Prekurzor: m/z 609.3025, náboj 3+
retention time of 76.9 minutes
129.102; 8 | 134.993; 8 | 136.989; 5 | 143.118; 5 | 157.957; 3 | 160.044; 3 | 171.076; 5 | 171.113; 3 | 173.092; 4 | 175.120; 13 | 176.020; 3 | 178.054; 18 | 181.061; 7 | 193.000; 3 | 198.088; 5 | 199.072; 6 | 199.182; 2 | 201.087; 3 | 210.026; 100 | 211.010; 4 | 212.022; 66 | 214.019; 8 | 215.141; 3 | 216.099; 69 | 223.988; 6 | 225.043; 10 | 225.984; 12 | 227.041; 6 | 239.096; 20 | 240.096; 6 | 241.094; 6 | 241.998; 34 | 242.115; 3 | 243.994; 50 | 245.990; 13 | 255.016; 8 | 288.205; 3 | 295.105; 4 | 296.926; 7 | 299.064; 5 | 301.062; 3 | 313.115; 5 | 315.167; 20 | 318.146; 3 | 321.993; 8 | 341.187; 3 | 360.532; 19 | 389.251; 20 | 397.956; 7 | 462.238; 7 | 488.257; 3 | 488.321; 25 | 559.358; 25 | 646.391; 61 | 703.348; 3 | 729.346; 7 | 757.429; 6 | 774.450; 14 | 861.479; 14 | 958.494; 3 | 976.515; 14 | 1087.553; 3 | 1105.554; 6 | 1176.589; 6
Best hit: SQVFSTAEDSQSAVTIR, probability 0.99
Modified residues: none
Chemical formula: C76H124N22O30
Theoretical neutral mass: 1824.8854 Da
Intensity explained: 39%
Bonds covered: 14 of 16
Order not fixed by the main ion series: S1-Q2, S5-T6
Fragment annotation:
129.102; 8 unassigned | 134.993; 8 unassigned | 136.989; 5 unassigned | 143.118; 5 unassigned | 157.957; 3 unassigned | 160.044; 3 unassigned | 171.076; 5 unassigned | 171.113; 3 unassigned | 173.092; 4 unassigned | 175.120; 13 y1 | 176.020; 3 unassigned | 178.054; 18 unassigned | 181.061; 7 unassigned | 193.000; 3 unassigned | 198.088; 5 b2-H2O | 199.072; 6 b2-NH3 | 199.182; 2 unassigned | 201.087; 3 unassigned | 210.026; 100 unassigned | 211.010; 4 unassigned | 212.022; 66 unassigned | 214.019; 8 unassigned | 215.141; 3 unassigned | 216.099; 69 b2 | 223.988; 6 unassigned | 225.043; 10 unassigned | 225.984; 12 unassigned | 227.041; 6 unassigned | 239.096; 20 unassigned | 240.096; 6 unassigned | 241.094; 6 unassigned | 241.998; 34 unassigned | 242.115; 3 unassigned | 243.994; 50 unassigned | 245.990; 13 unassigned | 255.016; 8 unassigned | 288.205; 3 y2 | 295.105; 4 unassigned | 296.926; 7 unassigned | 299.064; 5 unassigned | 301.062; 3 unassigned | 313.115; 5 unassigned | 315.167; 20 b3 | 318.146; 3 unassigned | 321.993; 8 unassigned | 341.187; 3 unassigned | 360.532; 19 unassigned | 389.251; 20 y3 | 397.956; 7 unassigned | 462.238; 7 b4 | 488.257; 3 unassigned | 488.321; 25 y4 | 559.358; 25 y5 | 646.391; 61 y6 | 703.348; 3 b7-H2O | 729.346; 7 unassigned | 757.429; 6 y7-NH3 | 774.450; 14 y7 | 861.479; 14 y8 | 958.494; 3 y9-H2O | 976.515; 14 y9 | 1087.553; 3 unassigned | 1105.554; 6 y10 | 1176.589; 6 y11

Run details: Cleaved with trypsin. Run on Q Exactive.